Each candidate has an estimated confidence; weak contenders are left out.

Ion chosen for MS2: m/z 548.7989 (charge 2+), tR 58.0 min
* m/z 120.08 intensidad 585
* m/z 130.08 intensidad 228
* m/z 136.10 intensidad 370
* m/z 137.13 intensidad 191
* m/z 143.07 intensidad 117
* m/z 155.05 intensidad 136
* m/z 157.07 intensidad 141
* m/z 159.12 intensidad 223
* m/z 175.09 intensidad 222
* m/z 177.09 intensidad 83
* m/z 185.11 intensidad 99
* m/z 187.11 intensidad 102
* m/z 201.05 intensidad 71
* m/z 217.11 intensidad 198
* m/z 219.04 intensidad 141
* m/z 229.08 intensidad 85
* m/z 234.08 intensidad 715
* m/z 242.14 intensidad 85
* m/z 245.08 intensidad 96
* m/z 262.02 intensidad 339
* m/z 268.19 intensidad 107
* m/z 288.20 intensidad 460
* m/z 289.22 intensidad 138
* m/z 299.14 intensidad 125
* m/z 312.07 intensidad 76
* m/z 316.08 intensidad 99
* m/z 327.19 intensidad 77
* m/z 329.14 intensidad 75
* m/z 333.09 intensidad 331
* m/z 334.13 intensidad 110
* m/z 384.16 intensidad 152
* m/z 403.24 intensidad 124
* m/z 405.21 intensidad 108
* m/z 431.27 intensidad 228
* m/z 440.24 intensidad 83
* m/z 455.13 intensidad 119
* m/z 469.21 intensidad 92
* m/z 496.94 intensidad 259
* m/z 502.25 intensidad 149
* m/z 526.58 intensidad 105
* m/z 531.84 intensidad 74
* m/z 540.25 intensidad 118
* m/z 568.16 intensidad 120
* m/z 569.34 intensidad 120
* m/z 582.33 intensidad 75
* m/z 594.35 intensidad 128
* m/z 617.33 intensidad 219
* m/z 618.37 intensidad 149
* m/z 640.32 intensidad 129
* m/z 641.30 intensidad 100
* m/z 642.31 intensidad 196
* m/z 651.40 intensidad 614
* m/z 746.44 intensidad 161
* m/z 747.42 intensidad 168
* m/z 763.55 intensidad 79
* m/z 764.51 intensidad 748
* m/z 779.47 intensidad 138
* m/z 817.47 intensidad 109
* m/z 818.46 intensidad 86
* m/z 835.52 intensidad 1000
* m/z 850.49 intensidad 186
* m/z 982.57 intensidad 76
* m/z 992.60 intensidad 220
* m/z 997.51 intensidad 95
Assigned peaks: {"120.08": "immonium F", "136.10": "immonium Y", "155.05": "y1", "234.08": "a2", "245.08": "b2-NH3", "262.02": "b2", "268.19": "y2", "316.08": "b3-NH3", "333.09": "b3", "431.27": "y3", "594.35": "y4", "651.40": "y5", "747.42": "y6-NH3", "764.51": "y6", "835.52": "y7", "982.57": "y8"}
Match: NFAIGYYLK(+8), 99%
Modifications: a heavy SILAC label on K9; Chemical formula: C48[13C]6H77N9[15N]2O13; Calculated mass: 1095.5844 Da; Error: -1.1 ppm; Protein match: Glutaminase kidney isoform, mitochondrial (GLS, O94925); Species: Homo sapiens

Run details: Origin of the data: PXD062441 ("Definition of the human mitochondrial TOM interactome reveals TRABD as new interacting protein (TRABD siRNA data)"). The material is from Homo sapiens. Sample details: strain: HEK293 Flp-In T-REx; material: whole cell lysate; medium: SILAC DMEM high glucose with 10% dialyzed FBS; time: 72 h after siRNA transfection; silac mix: TRABD siRNA versus non-targeting siRNA. Protein digestion was performed with trypsin. The instrument in this experiment was Orbitrap Ascend; ions were fragmented by HCD. Fragment tolerance: 0.5 m/z.